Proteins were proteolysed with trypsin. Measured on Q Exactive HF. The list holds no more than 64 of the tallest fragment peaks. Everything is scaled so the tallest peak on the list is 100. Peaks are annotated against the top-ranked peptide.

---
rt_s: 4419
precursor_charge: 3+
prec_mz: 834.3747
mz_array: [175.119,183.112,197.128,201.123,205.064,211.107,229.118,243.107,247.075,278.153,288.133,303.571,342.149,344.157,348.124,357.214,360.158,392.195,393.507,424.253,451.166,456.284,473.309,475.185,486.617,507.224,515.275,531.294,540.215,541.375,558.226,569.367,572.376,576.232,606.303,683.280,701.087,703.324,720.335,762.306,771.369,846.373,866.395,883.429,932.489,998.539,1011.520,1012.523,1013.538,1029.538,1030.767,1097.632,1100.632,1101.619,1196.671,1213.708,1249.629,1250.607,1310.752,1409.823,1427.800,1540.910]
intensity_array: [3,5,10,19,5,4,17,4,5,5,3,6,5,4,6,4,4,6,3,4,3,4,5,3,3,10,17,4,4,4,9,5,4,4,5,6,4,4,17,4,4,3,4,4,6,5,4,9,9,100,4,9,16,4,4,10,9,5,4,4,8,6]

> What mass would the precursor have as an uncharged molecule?
2500.102 Da; that is (m/z − 1.00728) times 3.

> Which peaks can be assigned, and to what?
* 278.153 = y2 +MK
* 392.195 = y3 +N
* 507.224 = y4 +D
* 720.335 = y6 +NV
* 932.489 = y8 +VL
* 1029.538 = y9 +P
* 515.275 = y9++
* 1249.629 = y11 +GY
* 229.118 = b2 +EV
* 360.158 = b3 +M
* 475.185 = b4 +D
* 576.232 = b5 +T
* 762.306 = b6 +W
* 1011.520 = y9-H2O
* 1012.523 = y9-NH3
* 211.107 = b2-H2O
* 342.149 = b3-H2O
* 558.226 = b5-H2O
* 201.123 = a2
* 197.128 = internal PV
* 205.064 = internal M[+15.9949]G
* 243.107 = internal NQ
* 247.075 = internal MD
* 288.133 = internal TW
* 344.157 = internal TNQ
* 348.124 = internal MDT
* 424.253 = internal PVLN

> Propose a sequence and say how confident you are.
{"EVMDTWTNQM[+15.9949]GYPVLNVDNMK": "99%"}
Likely interfering peptide: KLDVLSNDLVVNVLK, 2+, precursor 835.00. Ions: b3 357.214, b4 456.284, y4 473.309, b5 569.367, y5 572.376, y10 1100.632, y11 1213.708, y13 1427.800